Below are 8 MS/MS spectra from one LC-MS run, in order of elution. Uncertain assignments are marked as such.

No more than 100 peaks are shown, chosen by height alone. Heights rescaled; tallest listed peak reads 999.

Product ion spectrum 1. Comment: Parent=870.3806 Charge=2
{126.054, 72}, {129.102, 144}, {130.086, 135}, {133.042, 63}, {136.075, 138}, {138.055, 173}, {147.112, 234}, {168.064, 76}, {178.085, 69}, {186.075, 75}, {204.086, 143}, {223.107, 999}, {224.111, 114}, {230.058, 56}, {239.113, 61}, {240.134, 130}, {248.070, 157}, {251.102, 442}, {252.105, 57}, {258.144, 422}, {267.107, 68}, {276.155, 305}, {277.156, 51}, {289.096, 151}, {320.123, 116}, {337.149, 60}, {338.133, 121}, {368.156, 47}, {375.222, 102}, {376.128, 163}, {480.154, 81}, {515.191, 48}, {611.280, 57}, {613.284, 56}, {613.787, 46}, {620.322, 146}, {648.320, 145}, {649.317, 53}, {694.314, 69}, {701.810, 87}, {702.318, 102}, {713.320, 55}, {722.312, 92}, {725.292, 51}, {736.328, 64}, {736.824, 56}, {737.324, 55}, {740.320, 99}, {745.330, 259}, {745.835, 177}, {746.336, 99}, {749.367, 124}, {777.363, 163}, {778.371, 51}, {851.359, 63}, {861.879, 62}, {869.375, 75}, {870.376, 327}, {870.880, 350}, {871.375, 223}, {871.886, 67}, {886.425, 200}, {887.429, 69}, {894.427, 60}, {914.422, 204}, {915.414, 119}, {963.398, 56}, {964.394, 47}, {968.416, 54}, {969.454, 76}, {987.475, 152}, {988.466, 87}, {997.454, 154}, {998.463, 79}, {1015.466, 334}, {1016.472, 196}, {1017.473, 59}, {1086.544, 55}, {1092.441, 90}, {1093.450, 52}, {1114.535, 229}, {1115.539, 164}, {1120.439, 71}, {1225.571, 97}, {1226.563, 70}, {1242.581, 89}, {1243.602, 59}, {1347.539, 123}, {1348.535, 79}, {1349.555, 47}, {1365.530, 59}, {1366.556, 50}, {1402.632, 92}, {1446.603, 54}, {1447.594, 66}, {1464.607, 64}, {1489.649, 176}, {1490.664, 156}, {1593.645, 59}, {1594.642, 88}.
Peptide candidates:
- SYSC[Carbamidomethyl]QVTHEGS[Formyl]TVEK (fair)
- SYSC[Carbamidomethyl]QVT[Formyl]HEGSTVEK (speculative)
Localization is not certain.
Neutral mass: 1738.747 Da
Explained peaks for the leading candidate:
129.10 → y1-H2O
130.09 → y1-NH3
133.04 → C(cam) immonium
136.08 → Y immonium
147.11 → y1
223.11 → a2
224.11 → a2 isotope
230.06 → SC[Carbamidomethyl]-H2O internal
239.11 → TH internal
248.07 → SC[Carbamidomethyl] internal
251.10 → b2
252.11 → b2 isotope
258.14 → y2-H2O
267.11 → HE internal
276.16 → y2
277.16 → y2 isotope
289.10 → C[Carbamidomethyl]Q internal
320.12 → b3-H2O
338.13 → b3
368.16 → THE internal
375.22 → y3
376.13 → SC[Carbamidomethyl]Q internal
480.15 → b4-H2O
613.28 → y11-NH3++
613.79 → y11-NH3++ isotope
648.32 → y6
701.81 → y12++
702.32 → y12++ isotope
725.29 → b6
736.33 → y13-H2O++
736.82 → y13-H2O++ isotope
737.32 → y13-H2O++ 2nd isotope
745.33 → y13++
745.84 → y13++ isotope
746.34 → y13++ 2nd isotope
777.36 → y7
778.37 → y7 isotope
861.88 → precursor-NH3++
870.38 → precursor++
870.88 → precursor++ isotope
871.38 → precursor++ 2nd isotope
914.42 → y8
963.40 → b8
964.39 → b8 isotope
997.45 → y9-H2O
998.46 → y9-H2O isotope
1015.47 → y9
1016.47 → y9 isotope
1017.47 → y9 2nd isotope
1092.44 → b9
1093.45 → b9 isotope
1114.54 → y10
1115.54 → y10 isotope
1225.57 → y11-NH3
1242.58 → y11
1347.54 → b12-H2O
1348.54 → b12-H2O isotope
1365.53 → b12
1402.63 → y12
1446.60 → b13-H2O
1447.59 → b13-NH3
1464.61 → b13
1489.65 → y13
1490.66 → y13 isotope
1593.65 → b14
1594.64 → b14 isotope

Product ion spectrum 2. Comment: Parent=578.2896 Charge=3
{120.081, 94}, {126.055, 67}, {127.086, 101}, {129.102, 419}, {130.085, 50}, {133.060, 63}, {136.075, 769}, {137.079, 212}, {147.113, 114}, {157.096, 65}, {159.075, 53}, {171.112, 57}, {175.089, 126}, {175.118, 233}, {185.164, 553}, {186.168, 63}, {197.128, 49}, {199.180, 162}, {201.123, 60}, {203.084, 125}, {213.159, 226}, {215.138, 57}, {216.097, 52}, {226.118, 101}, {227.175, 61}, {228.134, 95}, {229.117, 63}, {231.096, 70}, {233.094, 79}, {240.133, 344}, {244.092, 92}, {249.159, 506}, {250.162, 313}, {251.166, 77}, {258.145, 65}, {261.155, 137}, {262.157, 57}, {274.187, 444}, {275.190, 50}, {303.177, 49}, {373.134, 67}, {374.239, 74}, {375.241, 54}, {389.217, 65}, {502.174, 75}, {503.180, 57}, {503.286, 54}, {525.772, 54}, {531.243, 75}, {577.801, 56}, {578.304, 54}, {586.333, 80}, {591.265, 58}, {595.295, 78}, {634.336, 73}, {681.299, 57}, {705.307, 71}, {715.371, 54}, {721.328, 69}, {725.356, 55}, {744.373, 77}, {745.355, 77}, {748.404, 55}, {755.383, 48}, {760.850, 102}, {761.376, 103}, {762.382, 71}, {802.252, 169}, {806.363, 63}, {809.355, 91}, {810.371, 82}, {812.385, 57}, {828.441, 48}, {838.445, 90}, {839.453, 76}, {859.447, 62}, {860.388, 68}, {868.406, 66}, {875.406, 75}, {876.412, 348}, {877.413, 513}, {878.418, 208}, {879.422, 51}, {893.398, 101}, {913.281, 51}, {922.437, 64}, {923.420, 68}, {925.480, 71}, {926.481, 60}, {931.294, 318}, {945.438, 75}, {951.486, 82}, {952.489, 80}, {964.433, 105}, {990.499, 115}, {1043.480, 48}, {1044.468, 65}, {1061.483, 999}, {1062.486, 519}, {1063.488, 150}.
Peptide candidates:
- LVAMEKPASTNSDDVR (firm)
Monoisotopic mass: 1731.8461 Da
Precursor mass error: +0.5 ppm
Intensity explained: 31%
Neutral mass: 1731.847 Da
Order taken from the database: L1-V2, A3-E5, S12-D13
Explained peaks:
175.12 → y1
185.16 → a2
186.17 → a2 isotope
213.16 → b2
274.19 → y2
275.19 → y2 isotope
389.22 → y3
531.24 → y10++
591.27 → y5
595.30 → y11++
705.31 → y6
721.33 → b14-H2O++
760.85 → y14++
806.36 → y7
893.40 → y8
964.43 → y9
1043.48 → y10-H2O
1044.47 → y10-NH3
1061.48 → y10
1062.49 → y10 isotope
1063.49 → y10 2nd isotope

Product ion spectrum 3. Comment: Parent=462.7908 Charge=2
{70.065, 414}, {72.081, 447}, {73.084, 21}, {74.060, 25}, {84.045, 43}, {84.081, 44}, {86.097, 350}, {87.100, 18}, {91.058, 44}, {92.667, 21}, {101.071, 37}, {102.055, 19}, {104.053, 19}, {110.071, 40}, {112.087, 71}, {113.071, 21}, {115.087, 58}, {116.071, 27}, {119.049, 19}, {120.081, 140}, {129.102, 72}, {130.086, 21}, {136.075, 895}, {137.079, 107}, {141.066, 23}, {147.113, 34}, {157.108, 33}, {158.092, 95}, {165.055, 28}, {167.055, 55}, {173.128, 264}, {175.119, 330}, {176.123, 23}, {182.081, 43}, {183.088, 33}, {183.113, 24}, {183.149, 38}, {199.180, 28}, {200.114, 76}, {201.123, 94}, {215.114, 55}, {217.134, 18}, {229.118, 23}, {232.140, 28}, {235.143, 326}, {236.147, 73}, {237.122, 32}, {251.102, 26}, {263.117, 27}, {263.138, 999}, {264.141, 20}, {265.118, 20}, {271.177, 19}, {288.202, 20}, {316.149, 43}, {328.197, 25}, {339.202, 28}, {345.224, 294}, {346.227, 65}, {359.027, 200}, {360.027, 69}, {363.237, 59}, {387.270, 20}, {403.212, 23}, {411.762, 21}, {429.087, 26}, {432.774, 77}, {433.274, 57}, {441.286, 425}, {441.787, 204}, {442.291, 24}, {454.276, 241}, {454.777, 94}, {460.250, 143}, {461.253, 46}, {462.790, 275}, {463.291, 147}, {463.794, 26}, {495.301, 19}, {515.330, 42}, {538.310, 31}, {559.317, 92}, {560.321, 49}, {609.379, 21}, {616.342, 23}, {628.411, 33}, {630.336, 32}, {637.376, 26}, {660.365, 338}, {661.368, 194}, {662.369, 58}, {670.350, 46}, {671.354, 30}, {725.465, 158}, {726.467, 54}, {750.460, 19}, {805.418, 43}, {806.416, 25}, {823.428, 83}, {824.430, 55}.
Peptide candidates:
- [Carbamyl]-RPLQVLR (fair)
Neutral mass: 923.567 Da
Explained peaks:
70.07 → P immonium
72.08 → V immonium
73.08 → V immonium isotope
84.05 → Q-NH3 immonium
86.10 → L/I immonium
87.10 → L/I immonium isotope
101.07 → Q immonium
112.09 → R-NH3 immonium
157.11 → y1-H2O
158.09 → y1-NH3
175.12 → y1
176.12 → y1 isotope
200.11 → b1
271.18 → y2-NH3
288.20 → y2
339.20 → PLQ internal
363.24 → y6++
387.27 → y3
454.28 → precursor-NH3++
454.78 → precursor-NH3++ isotope
462.79 → precursor++
463.29 → precursor++ isotope
463.79 → precursor++ 2nd isotope
515.33 → y4
538.31 → b4
609.38 → a5
628.41 → y5
637.38 → b5
725.47 → y6
726.47 → y6 isotope
750.46 → b6

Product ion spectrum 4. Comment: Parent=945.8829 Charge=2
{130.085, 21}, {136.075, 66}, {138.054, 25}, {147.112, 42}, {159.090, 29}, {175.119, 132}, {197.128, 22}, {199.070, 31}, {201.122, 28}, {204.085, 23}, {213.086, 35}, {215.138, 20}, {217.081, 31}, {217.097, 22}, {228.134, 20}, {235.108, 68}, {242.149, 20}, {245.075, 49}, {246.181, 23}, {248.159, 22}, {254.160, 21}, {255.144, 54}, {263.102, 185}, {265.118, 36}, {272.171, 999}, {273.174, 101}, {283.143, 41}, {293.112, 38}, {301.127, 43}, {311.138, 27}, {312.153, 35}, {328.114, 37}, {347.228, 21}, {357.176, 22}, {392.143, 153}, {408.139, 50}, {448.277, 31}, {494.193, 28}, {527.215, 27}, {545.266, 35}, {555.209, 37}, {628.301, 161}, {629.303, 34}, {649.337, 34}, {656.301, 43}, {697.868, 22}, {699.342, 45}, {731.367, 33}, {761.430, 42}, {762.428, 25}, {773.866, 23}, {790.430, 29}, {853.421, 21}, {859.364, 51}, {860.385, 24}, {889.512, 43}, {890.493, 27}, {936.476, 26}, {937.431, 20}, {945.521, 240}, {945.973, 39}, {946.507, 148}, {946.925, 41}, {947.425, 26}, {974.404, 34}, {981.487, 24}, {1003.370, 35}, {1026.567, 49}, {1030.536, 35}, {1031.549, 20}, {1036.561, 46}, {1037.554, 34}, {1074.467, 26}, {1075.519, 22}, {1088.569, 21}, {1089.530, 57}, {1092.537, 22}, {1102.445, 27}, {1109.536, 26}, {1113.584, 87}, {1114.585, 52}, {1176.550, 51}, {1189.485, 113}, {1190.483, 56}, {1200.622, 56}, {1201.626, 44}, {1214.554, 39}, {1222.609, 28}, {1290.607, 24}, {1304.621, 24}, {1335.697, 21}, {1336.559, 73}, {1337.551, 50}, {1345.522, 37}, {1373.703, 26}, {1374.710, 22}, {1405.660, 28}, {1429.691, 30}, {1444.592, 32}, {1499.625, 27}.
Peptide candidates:
- FDEYFSQS[Formyl]C[Carbamidomethyl]APGSDPR (fair)
- FDEYFS[Formyl]QSC[Carbamidomethyl]APGSDPR (speculative)
Localization is not certain.
Neutral mass: 1889.751 Da
Explained peaks for the leading candidate:
136.08 → Y immonium
175.12 → y1
213.09 → DP internal
217.08 → DE-CO internal
235.11 → a2
245.08 → DE internal
254.16 → y2-H2O
255.14 → y2-NH3
263.10 → b2
265.12 → EY-CO internal
272.17 → y2
273.17 → y2 isotope
283.14 → YF-CO internal
293.11 → EY internal
311.14 → YF internal
392.14 → b3
408.14 → DEY internal
527.22 → a4
555.21 → b4
628.30 → y6
629.30 → y6 isotope
699.34 → y7
859.36 → y8
974.40 → y9
1102.45 → y10
1189.49 → y11
1190.48 → y11 isotope
1336.56 → y12
1337.55 → y12 isotope
1499.63 → y13

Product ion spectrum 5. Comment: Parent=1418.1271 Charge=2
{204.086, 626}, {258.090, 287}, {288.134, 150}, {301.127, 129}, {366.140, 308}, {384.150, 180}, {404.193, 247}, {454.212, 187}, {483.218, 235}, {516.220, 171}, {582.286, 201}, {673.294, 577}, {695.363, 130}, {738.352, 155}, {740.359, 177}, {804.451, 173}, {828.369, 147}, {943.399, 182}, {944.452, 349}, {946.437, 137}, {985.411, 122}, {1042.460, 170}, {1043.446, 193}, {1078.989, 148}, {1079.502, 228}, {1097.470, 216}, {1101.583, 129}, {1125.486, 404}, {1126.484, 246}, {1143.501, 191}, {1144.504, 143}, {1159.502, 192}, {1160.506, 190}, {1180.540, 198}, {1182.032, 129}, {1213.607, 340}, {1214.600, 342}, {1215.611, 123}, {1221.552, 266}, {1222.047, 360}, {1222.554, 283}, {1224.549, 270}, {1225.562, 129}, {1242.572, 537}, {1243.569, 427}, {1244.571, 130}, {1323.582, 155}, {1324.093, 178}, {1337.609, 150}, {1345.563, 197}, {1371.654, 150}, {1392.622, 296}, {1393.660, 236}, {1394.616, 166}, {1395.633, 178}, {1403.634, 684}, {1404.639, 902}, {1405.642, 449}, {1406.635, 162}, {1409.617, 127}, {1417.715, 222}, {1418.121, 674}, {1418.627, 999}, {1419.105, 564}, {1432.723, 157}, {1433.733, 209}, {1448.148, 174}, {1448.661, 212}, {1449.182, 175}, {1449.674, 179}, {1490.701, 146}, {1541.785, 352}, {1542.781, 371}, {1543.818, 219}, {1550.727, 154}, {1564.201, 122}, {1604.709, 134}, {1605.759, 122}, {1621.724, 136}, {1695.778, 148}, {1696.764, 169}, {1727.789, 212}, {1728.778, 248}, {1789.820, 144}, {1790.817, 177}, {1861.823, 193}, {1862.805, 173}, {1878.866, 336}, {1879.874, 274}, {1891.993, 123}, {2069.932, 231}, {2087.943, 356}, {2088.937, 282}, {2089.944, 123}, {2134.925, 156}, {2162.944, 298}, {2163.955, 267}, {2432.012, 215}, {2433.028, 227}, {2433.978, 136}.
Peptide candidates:
- ALAFGNSWQEETRPGC[Carbamidomethyl]GATEPGDC[Carbamidomethyl]PK (speculative)
Neutral mass: 2834.240 Da
Explained peaks:
404.19 → y3
673.29 → y6
1345.56 → y13
1409.62 → precursor-NH3++
1418.12 → precursor++
1418.63 → precursor++ isotope
1490.70 → b13
1861.82 → b17
2162.94 → b20
2163.96 → b20 isotope
2432.01 → b23
2433.03 → b23 isotope

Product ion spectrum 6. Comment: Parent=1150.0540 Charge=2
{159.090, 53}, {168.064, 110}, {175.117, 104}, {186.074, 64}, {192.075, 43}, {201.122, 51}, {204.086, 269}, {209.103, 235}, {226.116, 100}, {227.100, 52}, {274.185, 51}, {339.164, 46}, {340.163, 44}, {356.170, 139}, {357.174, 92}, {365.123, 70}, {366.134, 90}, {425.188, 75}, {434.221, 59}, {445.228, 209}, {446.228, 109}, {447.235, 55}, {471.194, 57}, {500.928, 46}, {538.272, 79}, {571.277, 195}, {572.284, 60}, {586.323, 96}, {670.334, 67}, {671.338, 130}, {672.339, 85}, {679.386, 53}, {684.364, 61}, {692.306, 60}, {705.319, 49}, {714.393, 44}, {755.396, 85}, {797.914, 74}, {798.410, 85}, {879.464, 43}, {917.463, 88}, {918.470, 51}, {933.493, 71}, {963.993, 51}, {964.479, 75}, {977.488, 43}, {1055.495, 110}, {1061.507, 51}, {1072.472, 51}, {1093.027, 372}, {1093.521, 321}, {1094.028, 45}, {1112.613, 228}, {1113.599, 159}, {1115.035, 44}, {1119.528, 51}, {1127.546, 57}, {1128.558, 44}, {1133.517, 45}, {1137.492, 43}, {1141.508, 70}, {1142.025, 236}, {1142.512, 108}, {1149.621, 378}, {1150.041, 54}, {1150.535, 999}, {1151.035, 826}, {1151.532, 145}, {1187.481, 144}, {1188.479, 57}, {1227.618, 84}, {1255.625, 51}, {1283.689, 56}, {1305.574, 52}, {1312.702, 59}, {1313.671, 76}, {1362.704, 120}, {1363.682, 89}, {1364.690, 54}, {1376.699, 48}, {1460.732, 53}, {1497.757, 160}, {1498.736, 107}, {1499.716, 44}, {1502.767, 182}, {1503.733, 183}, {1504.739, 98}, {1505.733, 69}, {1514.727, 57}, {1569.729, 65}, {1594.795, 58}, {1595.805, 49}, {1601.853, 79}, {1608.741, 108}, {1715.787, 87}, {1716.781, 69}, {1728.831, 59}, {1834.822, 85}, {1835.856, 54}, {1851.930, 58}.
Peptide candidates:
- AHFSIS[Formyl]NSAEDPFIAIHAESK (tentative)
- AHFS[Formyl]ISNSAEDPFIAIHAESK (speculative)
Localization is not certain.
Neutral mass: 2298.093 Da
Explained peaks for the leading candidate:
209.10 → b2
356.17 → b3
425.19 → b4-H2O
434.22 → y4
538.27 → b5-H2O
571.28 → y5
572.28 → y5 isotope
670.33 → y12-NH3++
679.39 → PFIAIH internal
684.36 → y6
755.40 → y7
1072.47 → b10
1112.61 → y10
1150.04 → precursor++
1187.48 → b11
1188.48 → b11 isotope
1227.62 → y11
1514.73 → y14
1728.83 → b16

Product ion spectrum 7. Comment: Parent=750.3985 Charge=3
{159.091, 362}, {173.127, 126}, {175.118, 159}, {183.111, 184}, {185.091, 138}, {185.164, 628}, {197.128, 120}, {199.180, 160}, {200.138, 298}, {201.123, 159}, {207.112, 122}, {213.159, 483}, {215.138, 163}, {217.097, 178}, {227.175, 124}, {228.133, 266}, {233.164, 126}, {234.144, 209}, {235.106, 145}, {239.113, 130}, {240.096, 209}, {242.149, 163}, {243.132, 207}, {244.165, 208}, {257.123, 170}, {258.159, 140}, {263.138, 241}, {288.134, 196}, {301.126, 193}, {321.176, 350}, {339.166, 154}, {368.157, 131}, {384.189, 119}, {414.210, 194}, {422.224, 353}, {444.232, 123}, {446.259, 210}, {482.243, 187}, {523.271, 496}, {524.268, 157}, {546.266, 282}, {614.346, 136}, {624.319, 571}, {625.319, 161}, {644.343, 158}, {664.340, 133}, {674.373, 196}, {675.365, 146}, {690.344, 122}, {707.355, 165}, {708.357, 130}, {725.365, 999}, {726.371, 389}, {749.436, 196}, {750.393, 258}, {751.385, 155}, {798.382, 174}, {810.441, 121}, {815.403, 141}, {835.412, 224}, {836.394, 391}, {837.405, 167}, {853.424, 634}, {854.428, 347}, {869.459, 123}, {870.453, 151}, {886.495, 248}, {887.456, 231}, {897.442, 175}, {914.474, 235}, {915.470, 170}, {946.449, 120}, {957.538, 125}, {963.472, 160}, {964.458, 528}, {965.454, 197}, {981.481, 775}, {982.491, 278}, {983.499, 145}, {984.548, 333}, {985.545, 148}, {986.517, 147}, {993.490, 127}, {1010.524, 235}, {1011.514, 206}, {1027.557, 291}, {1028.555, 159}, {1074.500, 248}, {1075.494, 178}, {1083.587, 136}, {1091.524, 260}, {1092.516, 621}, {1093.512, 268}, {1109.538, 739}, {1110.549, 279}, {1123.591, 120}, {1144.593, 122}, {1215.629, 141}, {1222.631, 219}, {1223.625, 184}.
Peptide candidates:
- VLETK[Carbamyl]WNLLQQQTTTTSSK (good)
Monoisotopic mass: 2248.1699 Da
Precursor mass error: +1.7 ppm
Intensity explained: 67%
Neutral mass: 2248.174 Da
Order taken from the database: V1-L2, E3-K5, W6-N7, S18-K19
Explained peaks:
159.09 → W immonium
185.16 → a2
199.18 → LL-CO internal
200.14 → NL-CO internal
213.16 → b2
215.14 → LE-CO internal
227.18 → LL internal
228.13 → NL internal
234.14 → y2
242.15 → LQ internal
243.13 → LE internal
257.12 → QQ internal
301.13 → WN internal
321.18 → y3
414.21 → WNL internal
422.22 → y4
482.24 → y9-H2O++
523.27 → y5
546.27 → y10-H2O++
614.35 → b5
624.32 → y6
625.32 → y6 isotope
707.36 → y7-H2O
708.36 → y7-H2O isotope
725.37 → y7
726.37 → y7 isotope
750.39 → precursor+++
835.41 → y8-H2O
836.39 → y8-NH3
837.41 → y8-NH3 isotope
853.42 → y8
854.43 → y8 isotope
897.44 → b7-NH3
914.47 → b7
915.47 → b7 isotope
963.47 → y9-H2O
964.46 → y9-NH3
965.45 → y9-NH3 isotope
981.48 → y9
982.49 → y9 isotope
983.50 → y9 2nd isotope
1010.52 → b8-NH3
1027.56 → b8
1028.56 → b8 isotope
1091.52 → y10-H2O
1092.52 → y10-NH3
1093.51 → y10-NH3 isotope
1109.54 → y10
1110.55 → y10 isotope
1222.63 → y11
1223.63 → y11 isotope

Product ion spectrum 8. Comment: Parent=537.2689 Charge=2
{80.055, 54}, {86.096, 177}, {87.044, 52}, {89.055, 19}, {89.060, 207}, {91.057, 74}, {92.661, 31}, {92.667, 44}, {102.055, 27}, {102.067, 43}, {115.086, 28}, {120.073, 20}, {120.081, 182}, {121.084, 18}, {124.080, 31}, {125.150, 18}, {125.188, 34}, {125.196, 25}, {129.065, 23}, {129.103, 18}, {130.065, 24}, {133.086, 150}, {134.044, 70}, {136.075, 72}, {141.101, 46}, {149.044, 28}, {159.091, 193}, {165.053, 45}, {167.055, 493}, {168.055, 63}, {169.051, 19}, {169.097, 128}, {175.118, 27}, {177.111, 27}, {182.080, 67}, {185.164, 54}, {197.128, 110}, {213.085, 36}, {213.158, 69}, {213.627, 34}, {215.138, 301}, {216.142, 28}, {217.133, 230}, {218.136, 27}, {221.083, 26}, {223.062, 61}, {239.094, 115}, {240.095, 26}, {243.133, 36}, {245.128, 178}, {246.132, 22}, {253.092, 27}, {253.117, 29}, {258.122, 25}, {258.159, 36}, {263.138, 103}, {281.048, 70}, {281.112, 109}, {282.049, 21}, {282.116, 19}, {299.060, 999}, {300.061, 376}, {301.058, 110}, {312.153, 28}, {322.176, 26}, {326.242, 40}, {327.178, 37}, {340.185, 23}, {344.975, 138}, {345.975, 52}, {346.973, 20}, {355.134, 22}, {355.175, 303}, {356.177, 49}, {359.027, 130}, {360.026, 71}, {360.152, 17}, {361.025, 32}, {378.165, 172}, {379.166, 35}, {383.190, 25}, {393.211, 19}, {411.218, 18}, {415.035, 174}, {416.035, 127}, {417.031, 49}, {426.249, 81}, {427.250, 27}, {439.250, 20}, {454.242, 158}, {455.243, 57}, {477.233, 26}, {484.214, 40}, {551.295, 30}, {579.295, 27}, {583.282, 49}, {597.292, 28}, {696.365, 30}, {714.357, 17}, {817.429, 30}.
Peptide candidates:
- EIPAWVPFD (good)
Monoisotopic mass: 1072.5229 Da
Precursor mass error: +0.3 ppm
Intensity explained: 27%
Neutral mass: 1072.523 Da
Order taken from the database: E1-I2
Explained peaks:
86.10 → L/I immonium
102.06 → a1
120.08 → F immonium
121.08 → F immonium isotope
134.04 → y1
159.09 → W immonium
215.14 → a2
216.14 → a2 isotope
243.13 → b2
281.11 → y2
282.12 → y2 isotope
322.18 → b3-H2O
340.19 → b3
355.18 → PAW internal
356.18 → PAW internal isotope
360.15 → y3-H2O
378.17 → y3
379.17 → y3 isotope
393.21 → b4-H2O
411.22 → b4
454.24 → PAWV internal
455.24 → PAWV internal isotope
477.23 → y4
551.30 → PAWVP internal
579.30 → b5-H2O
597.29 → b5
696.37 → b6

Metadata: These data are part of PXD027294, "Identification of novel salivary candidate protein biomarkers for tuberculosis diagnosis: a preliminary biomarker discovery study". The sample comes from Homo sapiens. Salivary proteins methanol/chloroform precipitated, FASP trypsin digestion, C18 desalting; nanoLC C18 (60 min 6-40% acetonitrile gradient) on Q Exactive Orbitrap, top-10 data-dependent acquisition, positive mode. Digested with trypsin. Instrument: Q Exactive; fragmentation: HCD.